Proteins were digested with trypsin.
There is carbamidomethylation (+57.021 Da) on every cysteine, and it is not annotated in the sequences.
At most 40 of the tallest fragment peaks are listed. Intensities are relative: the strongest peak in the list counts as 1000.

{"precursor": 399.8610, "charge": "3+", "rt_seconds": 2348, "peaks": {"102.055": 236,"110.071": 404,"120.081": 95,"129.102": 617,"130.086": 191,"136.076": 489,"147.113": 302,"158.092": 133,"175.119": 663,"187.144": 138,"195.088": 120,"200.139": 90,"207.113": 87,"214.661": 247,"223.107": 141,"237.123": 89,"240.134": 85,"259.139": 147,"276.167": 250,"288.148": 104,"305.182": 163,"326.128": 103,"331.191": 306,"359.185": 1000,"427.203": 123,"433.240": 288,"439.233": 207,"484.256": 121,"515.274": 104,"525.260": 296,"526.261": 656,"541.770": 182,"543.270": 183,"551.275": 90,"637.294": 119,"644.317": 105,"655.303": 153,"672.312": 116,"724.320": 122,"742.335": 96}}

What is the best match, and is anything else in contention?
RMAPSESYTR 99%

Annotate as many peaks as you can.
* 102.06 = imm E
* 136.08 = imm Y
* 158.09 = y1-NH3
* 175.12 = y1
* 259.14 = y2-NH3
* 276.17 = y2
* 288.15 = b2
* 331.19 = a3
* 359.19 = b3
* 439.23 = y3
* 515.27 = a5
* 525.26 = b5-H2O
* 526.26 = y4
* 543.27 = b5
* 637.29 = y5-H2O
* 644.32 = a6
* 655.30 = y5
* 672.31 = b6
* 724.32 = y6-H2O
* 742.34 = y6

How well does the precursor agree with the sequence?
Using the theoretical m/z of 399.8609, one obtains an error of +0.3 ppm.